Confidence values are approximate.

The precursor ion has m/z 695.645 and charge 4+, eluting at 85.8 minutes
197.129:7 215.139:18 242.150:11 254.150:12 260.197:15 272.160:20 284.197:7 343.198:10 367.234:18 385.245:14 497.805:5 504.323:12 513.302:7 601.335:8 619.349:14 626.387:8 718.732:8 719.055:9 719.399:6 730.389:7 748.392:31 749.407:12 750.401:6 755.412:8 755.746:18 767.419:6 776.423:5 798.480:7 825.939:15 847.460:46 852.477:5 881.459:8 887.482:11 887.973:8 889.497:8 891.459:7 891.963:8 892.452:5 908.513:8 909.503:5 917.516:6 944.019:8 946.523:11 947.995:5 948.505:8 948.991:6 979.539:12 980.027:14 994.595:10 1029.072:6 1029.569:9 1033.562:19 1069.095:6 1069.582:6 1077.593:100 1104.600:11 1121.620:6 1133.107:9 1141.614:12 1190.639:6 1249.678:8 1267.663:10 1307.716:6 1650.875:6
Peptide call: IGITLQPVALHRNVYASVVEDMILK - 0.99
Mods: none
Formula: C126H211N33O35S
Share of listed intensity explained: 66%
From protein: YEATS domain-containing protein 2 (YEATS2, Q9ULM3)
Position in protein: 1338-1362
Taxon: Homo sapiens
Precursor neutral mass: 2778.551 Da
Explained peaks: y2 +LK = 260.197 | y4 +MI = 504.323 | y5 +D = 619.349 | y6 +E = 748.392 | y7 +V = 847.460 | y8 +V = 946.523 | y9 +S = 1033.562 | y10 +A = 1104.600 | y11 +Y = 1267.663 | y16^2 = 944.019 | y17^2 +A = 979.539 | y18^2 +V = 1029.072 | y19^2 +P = 1077.593 | y19^3 = 718.732 | y20^2 +Q = 1141.614 | y24^3 = 889.497 | b3 +IGI = 284.197 | b4 +T = 385.245 | b6 +LQ = 626.387 | b17^2 = 917.516 | y5-H2O = 601.335 | y6-H2O = 730.389 | y20-NH3^2 = 1133.107 | b4-H2O = 367.234 | b17-H2O^2 = 908.513 | int. PV = 197.129 | int. IT = 215.139 | int. LQ = 242.150 | int. GIT-H2O = 254.150 | int. GIT = 272.160 | int. TLQ = 343.198 | y18^2+i = 1029.569

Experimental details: The sample material stems from Homo sapiens. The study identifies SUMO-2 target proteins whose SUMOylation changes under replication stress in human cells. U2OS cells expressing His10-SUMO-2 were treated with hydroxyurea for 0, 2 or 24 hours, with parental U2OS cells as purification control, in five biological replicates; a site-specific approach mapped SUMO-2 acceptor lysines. Sample conditions: strain: U2OS; treatment: hydroxyurea; time: 24 h; extract: His10-SUMO-2 conjugate purification (denaturing). Proteins were proteolysed with trypsin. Frag. method: HCD.